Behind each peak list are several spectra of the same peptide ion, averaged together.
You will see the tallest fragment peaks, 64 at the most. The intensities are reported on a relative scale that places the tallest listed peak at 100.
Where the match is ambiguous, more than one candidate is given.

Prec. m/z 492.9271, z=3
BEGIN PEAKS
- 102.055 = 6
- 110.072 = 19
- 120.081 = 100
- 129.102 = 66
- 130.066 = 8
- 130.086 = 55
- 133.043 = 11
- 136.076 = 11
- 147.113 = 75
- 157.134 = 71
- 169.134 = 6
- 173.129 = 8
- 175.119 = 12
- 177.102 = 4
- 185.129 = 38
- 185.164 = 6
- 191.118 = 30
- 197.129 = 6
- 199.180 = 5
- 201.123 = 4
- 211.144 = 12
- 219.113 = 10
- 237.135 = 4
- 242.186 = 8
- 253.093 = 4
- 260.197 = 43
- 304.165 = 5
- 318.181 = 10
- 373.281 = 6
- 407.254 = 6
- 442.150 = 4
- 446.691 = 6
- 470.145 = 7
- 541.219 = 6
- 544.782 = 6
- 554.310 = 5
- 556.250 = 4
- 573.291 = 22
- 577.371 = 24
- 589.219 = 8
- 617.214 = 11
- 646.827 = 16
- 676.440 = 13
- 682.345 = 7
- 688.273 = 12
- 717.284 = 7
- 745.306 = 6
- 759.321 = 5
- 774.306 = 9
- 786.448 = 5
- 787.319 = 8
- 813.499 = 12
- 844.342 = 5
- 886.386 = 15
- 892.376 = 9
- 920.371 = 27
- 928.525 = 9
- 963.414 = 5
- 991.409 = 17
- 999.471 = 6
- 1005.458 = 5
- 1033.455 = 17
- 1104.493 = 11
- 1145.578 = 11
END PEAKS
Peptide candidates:
1. IAFGC[Carbamidomethyl]DHVGFILK: confident, 99%
Molecular formula: C69H105N17O17S; Monoisotopic mass: 1475.7595 Da; Matched intensity: 71%; Protein: Ribose-5-phosphate isomerase B (rpiB, P37351); Location: 4-16; Taxon: Escherichia coli; Residues the ladder does not order: G9-F10
Labelled peaks:
- imm H, 110.07
- imm F, 120.08
- y1-H2O, 129.10
- y1-NH3, 130.09
- imm C(cam), 133.04
- y1, 147.11
- a2, 157.13
- b2, 185.13
- internal-AF-CO, 191.12
- internal-AF, 219.11
- internal-HV, 237.14
- y2-H2O, 242.19
- internal-DH, 253.09
- y2, 260.20
- internal-VGF, 304.17
- internal-GFI, 318.18
- y3, 373.28
- y7^2, 407.25
- internal-GC[Carbamidomethyl]DH, 470.15
- y9^2, 544.78
- y10^2, 573.29
- y5, 577.37
- y11^2, 646.83
- y6, 676.44
- y12^2, 682.35
- y7, 813.50
- y8, 928.53
- b10, 1104.49
- y10, 1145.58

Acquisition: The sample was obtained from Escherichia coli. Note that fragmentation was by HCD.